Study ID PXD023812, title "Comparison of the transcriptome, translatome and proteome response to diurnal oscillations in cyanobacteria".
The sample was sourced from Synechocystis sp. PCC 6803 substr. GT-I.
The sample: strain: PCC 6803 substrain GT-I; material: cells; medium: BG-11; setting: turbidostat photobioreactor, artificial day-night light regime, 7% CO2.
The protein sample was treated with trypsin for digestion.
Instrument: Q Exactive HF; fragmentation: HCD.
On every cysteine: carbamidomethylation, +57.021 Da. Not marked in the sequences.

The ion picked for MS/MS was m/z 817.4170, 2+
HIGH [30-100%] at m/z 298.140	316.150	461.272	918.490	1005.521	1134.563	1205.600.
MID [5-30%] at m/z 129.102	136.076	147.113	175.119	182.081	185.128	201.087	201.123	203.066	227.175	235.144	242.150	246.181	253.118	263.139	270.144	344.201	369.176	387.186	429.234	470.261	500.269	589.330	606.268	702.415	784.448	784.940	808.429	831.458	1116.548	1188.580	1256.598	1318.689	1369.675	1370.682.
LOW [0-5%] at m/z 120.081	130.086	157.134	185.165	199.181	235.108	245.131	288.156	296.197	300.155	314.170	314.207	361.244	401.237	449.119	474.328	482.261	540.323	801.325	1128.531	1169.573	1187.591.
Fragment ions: [(147.113, "y1 +K"), (246.181, "y2 +V"), (461.272, "y4 +SQ"), (589.330, "y5 +Q"), (702.415, "y6 +L"), (831.458, "y7 +E"), (918.490, "y8 +S"), (1005.521, "y9 +S"), (1134.563, "y10 +E"), (1205.600, "y11 +A"), (1318.689, "y12 +L"), (203.066, "b2 +DS"), (316.150, "b3 +L"), (429.234, "b4 +L"), (500.269, "b5 +A"), (129.102, "y1-H2O"), (130.086, "y1-NH3"), (1116.548, "y10-H2O"), (1187.591, "y11-H2O"), (1188.580, "y11-NH3"), (298.140, "b3-H2O"), (482.261, "b5-H2O"), (288.156, "a3"), (401.237, "a4"), (157.134, "internal-LA-CO"), (185.128, "internal-LA"), (199.181, "internal-LL-CO"), (201.087, "internal-AE"), (201.123, "internal-SL"), (227.175, "internal-LL"), (242.150, "internal-LQ"), (296.197, "internal-SLL-H2O"), (314.170, "internal-LAE"), (314.207, "internal-SLL")]
Best candidate: DSLLAESSELQSQVK
Certainty: 0.99
Formula: C68H116N18O28
Calculated monoisotopic mass: 1632.8206 Da
Matched intensity: 74%
Protein: Sll1424 protein (sll1424, P73944)
Position in protein: 163-177